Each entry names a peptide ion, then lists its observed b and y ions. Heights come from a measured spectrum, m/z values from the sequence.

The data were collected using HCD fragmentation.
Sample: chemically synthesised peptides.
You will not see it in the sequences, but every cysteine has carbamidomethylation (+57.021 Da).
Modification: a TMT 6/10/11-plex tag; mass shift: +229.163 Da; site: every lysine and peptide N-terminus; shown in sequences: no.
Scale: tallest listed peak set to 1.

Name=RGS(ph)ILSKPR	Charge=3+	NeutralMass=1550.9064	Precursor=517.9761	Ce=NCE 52
idx | M/Z | RelativeIntensity | assignment
1 | 175.119 | 1.00 | y1
2 | 193.639 | 0.35 | b1(2+)
3 | 222.150 | 0.27 | b2(2+)
4 | 272.172 | 0.86 | y2
5 | 305.649 | 0.06 | b3(2+)
6 | 315.218 | 0.03 | y3(2+)
7 | 358.734 | 0.12 | y4(2+)
8 | 386.271 | 0.50 | b1
9 | 443.293 | 0.22 | b2
10 | 471.819 | 0.04 | y6(2+)
11 | 716.462 | 0.14 | y4
12 | 829.546 | 0.13 | y5

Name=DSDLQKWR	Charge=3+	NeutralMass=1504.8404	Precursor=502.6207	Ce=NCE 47
idx | M/Z | RelativeIntensity | assignment
1 | 175.119 | 0.47 | y1
2 | 345.197 | 0.21 | b1
3 | 359.732 | 0.02 | y3(2+)
4 | 361.198 | 0.10 | y2
5 | 423.761 | 0.02 | y4(2+)
6 | 432.229 | 0.14 | b2
7 | 480.303 | 0.19 | y5(2+)
8 | 537.817 | 0.01 | y6(2+)
9 | 547.256 | 1.00 | b3
10 | 573.332 | 0.04 | b6(2+)
11 | 581.333 | 0.07 | y7(2+)
12 | 660.340 | 0.13 | b4
13 | 788.399 | 0.11 | b5
14 | 846.515 | 0.01 | y4

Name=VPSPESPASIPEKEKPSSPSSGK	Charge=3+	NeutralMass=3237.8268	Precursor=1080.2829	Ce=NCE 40
idx | M/Z | RelativeIntensity | assignment
1 | 329.239 | 1.00 | b1
2 | 376.276 | 0.08 | y1
3 | 426.291 | 0.05 | b2
4 | 433.297 | 0.08 | y2
5 | 513.323 | 0.15 | b3
6 | 520.329 | 0.09 | y3
7 | 607.361 | 0.03 | y4
8 | 666.898 | 0.06 | y9(2+)
9 | 704.414 | 0.31 | y5
10 | 731.419 | 0.02 | y10(2+)
11 | 739.419 | 0.10 | b5
12 | 791.446 | 0.13 | y6
13 | 826.451 | 0.11 | b6
14 | 878.478 | 0.07 | y7
15 | 910.048 | 0.08 | y11(2+)
16 | 954.030 | 0.02 | b14(2+)
17 | 975.531 | 0.50 | y8
18 | 994.541 | 0.03 | b8
19 | 1023.096 | 0.48 | y13(2+)
20 | 1079.638 | 0.06 | y14(2+)
21 | 1081.573 | 0.12 | b9
22 | 1123.154 | 0.06 | y15(2+)
23 | 1194.657 | 0.04 | b10
24 | 1207.199 | 0.13 | y17(2+)
25 | 1250.715 | 0.06 | y18(2+)
26 | 1332.789 | 0.10 | y9
27 | 1363.763 | 0.04 | y20(2+)
28 | 1461.831 | 0.03 | y10

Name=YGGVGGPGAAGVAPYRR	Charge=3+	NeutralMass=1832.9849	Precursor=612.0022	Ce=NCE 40
idx | M/Z | RelativeIntensity | assignment
1 | 175.119 | 0.65 | y1
2 | 296.172 | 0.08 | y4(2+)
3 | 331.220 | 0.03 | y2
4 | 331.690 | 0.11 | y5(2+)
5 | 381.224 | 0.02 | y6(2+)
6 | 393.234 | 0.09 | b1
7 | 409.735 | 0.08 | y7(2+)
8 | 445.254 | 0.07 | y8(2+)
9 | 450.255 | 0.07 | b2
10 | 480.772 | 0.03 | y9(2+)
11 | 494.283 | 0.02 | y3
12 | 507.276 | 0.33 | b3
13 | 509.283 | 0.02 | y10(2+)
14 | 557.809 | 0.10 | y11(2+)
15 | 606.345 | 0.25 | b4
16 | 614.831 | 0.07 | y13(2+)
17 | 662.373 | 0.16 | y5
18 | 663.366 | 0.33 | b5
19 | 664.365 | 0.08 | y14(2+)
20 | 720.388 | 1.00 | b6
21 | 721.387 | 0.47 | y16(2+)
22 | 761.442 | 0.04 | y6
23 | 817.441 | 0.03 | b7
24 | 818.463 | 0.11 | y7
25 | 830.444 | 0.10 | b16(2+)
26 | 874.462 | 0.30 | b8
27 | 889.500 | 0.08 | y8
28 | 945.499 | 0.08 | b9
29 | 1016.536 | 0.07 | b10
30 | 1017.559 | 0.07 | y10
31 | 1073.558 | 0.15 | b11
32 | 1114.612 | 0.04 | y11
33 | 1171.633 | 0.02 | y12
34 | 1172.626 | 0.04 | b12

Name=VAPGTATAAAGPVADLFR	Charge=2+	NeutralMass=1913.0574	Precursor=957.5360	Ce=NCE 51
idx | M/Z | RelativeIntensity | assignment
1 | 175.119 | 0.65 | y1
2 | 322.187 | 0.10 | y2
3 | 329.239 | 1.00 | b1
4 | 400.276 | 0.42 | b2
5 | 435.271 | 0.37 | y3
6 | 550.298 | 0.04 | y4
7 | 554.350 | 0.09 | b4
8 | 621.336 | 0.02 | y5
9 | 655.398 | 0.10 | b5
10 | 726.435 | 0.06 | b6
11 | 817.457 | 0.01 | y7
12 | 827.482 | 0.04 | b7
13 | 874.478 | 0.02 | y8
14 | 898.520 | 0.02 | b8
15 | 969.557 | 0.02 | b9

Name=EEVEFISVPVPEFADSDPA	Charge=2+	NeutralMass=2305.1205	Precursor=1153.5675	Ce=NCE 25
idx | M/Z | RelativeIntensity | assignment
1 | 187.108 | 0.81 | y2
2 | 302.135 | 0.11 | y3
3 | 488.255 | 0.02 | b2
4 | 504.194 | 0.02 | y5
5 | 575.231 | 0.04 | y6
6 | 587.324 | 0.06 | b3
7 | 716.366 | 0.17 | b4
8 | 722.299 | 0.09 | y7
9 | 863.435 | 0.28 | b5
10 | 948.395 | 0.92 | y9
11 | 976.519 | 0.68 | b6
12 | 1063.551 | 0.51 | b7
13 | 1162.619 | 1.00 | b8
14 | 1243.584 | 0.06 | y12
15 | 1259.672 | 0.06 | b9
16 | 1330.616 | 0.11 | y13
17 | 1358.740 | 0.81 | b10
18 | 1584.836 | 0.04 | b12